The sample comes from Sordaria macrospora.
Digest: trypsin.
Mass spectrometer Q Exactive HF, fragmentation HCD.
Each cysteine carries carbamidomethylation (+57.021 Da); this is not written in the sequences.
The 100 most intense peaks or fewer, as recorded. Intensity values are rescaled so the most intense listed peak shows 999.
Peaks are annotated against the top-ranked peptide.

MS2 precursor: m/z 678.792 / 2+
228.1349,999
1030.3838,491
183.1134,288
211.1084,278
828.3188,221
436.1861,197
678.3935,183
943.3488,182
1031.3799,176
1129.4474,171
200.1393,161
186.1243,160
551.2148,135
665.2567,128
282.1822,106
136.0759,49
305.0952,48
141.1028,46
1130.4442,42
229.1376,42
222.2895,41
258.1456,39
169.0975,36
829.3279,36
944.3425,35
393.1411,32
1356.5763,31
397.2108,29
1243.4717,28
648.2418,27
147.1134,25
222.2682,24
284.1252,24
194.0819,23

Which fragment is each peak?
mz,ion
136.0759,imm. Y
147.1134,y1
200.1393,a2
211.1084,b2-NH3
228.1349,b2
229.1376,b2 M+1
258.1456,y2-H2O
393.1411,internal DYN
397.2108,b4-NH3
436.1861,y3
551.2148,y4
665.2567,y5
828.3188,y6
829.3279,y6 M+1
943.3488,y7
1030.3838,y8
1031.3799,y8 M+1
1129.4474,y9
1130.4442,y9 M+1
1356.5763,precursor

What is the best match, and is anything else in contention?
LNVSDYNDCEK (99%)

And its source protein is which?
L-xylulose reductase (SMACR_05842, A0A8S8ZL83), residues 83 to 93.